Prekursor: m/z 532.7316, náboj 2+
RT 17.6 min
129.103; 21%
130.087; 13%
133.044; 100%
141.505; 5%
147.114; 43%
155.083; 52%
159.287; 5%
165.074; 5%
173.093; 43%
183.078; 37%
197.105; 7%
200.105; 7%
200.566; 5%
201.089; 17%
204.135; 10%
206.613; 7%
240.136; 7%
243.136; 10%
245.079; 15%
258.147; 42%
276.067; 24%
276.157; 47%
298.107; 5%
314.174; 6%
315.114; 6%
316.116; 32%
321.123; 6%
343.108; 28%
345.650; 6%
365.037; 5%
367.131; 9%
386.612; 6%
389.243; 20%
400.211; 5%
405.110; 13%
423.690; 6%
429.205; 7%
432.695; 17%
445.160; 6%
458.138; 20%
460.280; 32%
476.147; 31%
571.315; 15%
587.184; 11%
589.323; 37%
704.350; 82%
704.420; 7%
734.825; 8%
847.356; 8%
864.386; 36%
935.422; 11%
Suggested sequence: EAC[Carbamidomethyl]DEAIEK - 99%
Mods: carbamidomethylation on C3
Calculated mass: 1063.4492 Da
Intensity explained: 83%
Cleavages seen: 8 of 8
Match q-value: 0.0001
Observed mass: 1063.449 Da
Annotation: {"y1-H2O": 129.10, "y1-NH3": 130.09, "immonium C(cam)": 133.04, "y1": 147.11, "a2": 173.09, "b2-H2O": 183.08, "b2": 201.09, "int(IE)": 243.14, "int(DE)": 245.08, "y2-H2O": 258.15, "int(C[Carbamidomethyl]D)": 276.07, "y2": 276.16, "int(DEA-H2O)": 298.11, "int(EAI)": 314.17, "int(DEA)": 316.12, "b3-H2O": 343.11, "y3": 389.24, "int(C[Carbamidomethyl]DE)": 405.11, "y7-H2O 2+": 423.69, "int(DEAI)": 429.21, "y7 2+": 432.70, "b4-H2O": 458.14, "y4": 460.28, "b4": 476.15, "y5-H2O": 571.32, "b5-H2O": 587.18, "y5": 589.32, "y6": 704.35, "y7-NH3": 847.36, "y7": 864.39, "y8": 935.42}

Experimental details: Sample source (organism): Trichoplusia ni. Recorded for this sample: strain: High Five cells; material: purified recombinant human UBR4/KCMF1/CALM1 complex with copurified insect proteins; extract: HisTrap affinity and size-exclusion purification. Proteolysis: trypsin. For these measurements the instrument was Orbitrap Exploris 480 and fragmentation was done by HCD.